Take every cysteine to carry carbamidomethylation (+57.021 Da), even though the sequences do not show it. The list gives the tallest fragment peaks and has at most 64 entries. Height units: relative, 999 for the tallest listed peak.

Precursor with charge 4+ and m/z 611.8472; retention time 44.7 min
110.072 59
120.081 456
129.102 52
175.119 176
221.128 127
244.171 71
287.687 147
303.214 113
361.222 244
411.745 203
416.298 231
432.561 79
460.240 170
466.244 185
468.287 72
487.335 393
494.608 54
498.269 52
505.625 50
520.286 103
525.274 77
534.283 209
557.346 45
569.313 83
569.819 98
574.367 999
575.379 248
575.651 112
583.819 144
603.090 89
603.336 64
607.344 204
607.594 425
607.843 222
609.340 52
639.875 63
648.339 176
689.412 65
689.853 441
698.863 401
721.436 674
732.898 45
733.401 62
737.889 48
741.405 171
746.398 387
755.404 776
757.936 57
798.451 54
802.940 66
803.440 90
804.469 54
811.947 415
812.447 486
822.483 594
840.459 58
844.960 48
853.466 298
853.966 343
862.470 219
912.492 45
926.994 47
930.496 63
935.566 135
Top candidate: KRDLQTSTHVETLLTFSALKR [0.99]
Precursor mass error: +2.0 ppm
Species: Homo sapiens
Observed mass: 2443.360 Da
Ions assigned: immonium H = 110.072 | immonium F = 120.081 | y1 = 175.119 | y4^2 = 244.171 | y5^2 = 287.687 | y2 = 303.214 | y6^2 = 361.222 | y7^2 = 411.745 | y3 = 416.298 | b11^3 = 432.561 | b12^3 = 466.244 | y8^2 = 468.287 | y4 = 487.335 | y13^3 = 505.625 | b9-H2O^2 = 525.274 | b9^2 = 534.283 | y5-NH3 = 557.346 | y5 = 574.367 | b10^2 = 583.819 | precursor-H2O^4 = 607.344 | precursor-NH3^4 = 607.594 | precursor-NH3^4 iso1 = 607.843 | y11^2 = 639.875 | b11^2 = 648.339 | y12^2 = 689.412 | b12-H2O^2 = 689.853 | b12^2 = 698.863 | y6 = 721.436 | b13-H2O^2 = 746.398 | b13^2 = 755.404 | y13^2 = 757.936 | b14-H2O^2 = 802.940 | b14-NH3^2 = 803.440 | y7-H2O = 804.469 | b14^2 = 811.947 | b14^2 iso1 = 812.447 | y7 = 822.483 | b15-H2O^2 = 853.466 | b15-H2O^2 iso1 = 853.966 | b15^2 = 862.470 | b8-H2O = 912.492 | b16-H2O^2 = 926.994 | b8 = 930.496 | y8 = 935.566

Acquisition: Taxon: Homo sapiens. Proteolysis was carried out with trypsin. Precursor fragmentation: HCD.